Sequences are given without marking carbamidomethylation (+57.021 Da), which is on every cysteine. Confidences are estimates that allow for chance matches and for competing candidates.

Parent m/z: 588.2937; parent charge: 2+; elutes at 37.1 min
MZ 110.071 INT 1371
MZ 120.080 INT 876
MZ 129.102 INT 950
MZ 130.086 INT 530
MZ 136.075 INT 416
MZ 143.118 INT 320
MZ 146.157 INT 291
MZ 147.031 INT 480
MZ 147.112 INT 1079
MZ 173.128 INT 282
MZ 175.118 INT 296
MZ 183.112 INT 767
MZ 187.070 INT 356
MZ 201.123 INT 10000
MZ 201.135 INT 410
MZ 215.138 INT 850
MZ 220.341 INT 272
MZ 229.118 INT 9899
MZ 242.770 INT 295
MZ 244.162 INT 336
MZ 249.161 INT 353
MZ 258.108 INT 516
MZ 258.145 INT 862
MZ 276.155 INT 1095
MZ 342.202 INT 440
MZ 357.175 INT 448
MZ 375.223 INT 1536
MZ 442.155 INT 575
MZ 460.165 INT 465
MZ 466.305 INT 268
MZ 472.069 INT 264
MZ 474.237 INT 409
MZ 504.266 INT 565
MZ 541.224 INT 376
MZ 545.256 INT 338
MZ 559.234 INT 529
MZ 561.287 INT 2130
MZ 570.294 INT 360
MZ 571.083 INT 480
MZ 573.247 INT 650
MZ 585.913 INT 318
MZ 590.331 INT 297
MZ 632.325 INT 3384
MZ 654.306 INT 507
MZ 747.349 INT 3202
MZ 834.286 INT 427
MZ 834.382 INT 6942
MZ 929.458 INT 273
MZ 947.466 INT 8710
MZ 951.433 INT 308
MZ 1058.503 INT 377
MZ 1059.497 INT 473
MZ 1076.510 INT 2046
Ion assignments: 147.112 y1 +K, 276.155 y2 +E, 375.223 y3 +V, 504.266 y4 +E, 561.287 y5 +G, 632.325 y6 +A, 747.349 y7 +D, 834.382 y8 +S, 947.466 y9 +L, 474.237 y9++, 1076.510 y10 +E, 229.118 b2 +VE, 342.202 b3 +L, 129.102 y1-H2O, 130.086 y1-NH3, 258.145 y2-H2O, 929.458 y9-H2O, 1058.503 y10-H2O, 654.306 b7-H2O, 201.123 a2, 187.070 int. DA, 258.108 int. AGE, 357.175 int. AGEV, 1059.497 y10-H2O iso1
Peptide matches: {"VELSDAGEVEK": "99%"}
Molecular formula: C49H82N12O21; Theoretical neutral mass: 1174.5717 Da; Neutral mass: 1174.573 Da; Residues whose order the peaks leave open: none

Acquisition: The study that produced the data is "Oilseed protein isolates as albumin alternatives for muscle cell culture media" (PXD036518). Sample details: organism: Brassica napus; material: rapeseed protein isolate; extract: alkaline extraction, acid precipitation, soluble at pH 7.2, ultrafiltration 3 kDa. Digestion: trypsin. Acquired on Orbitrap Exploris 480 with HCD.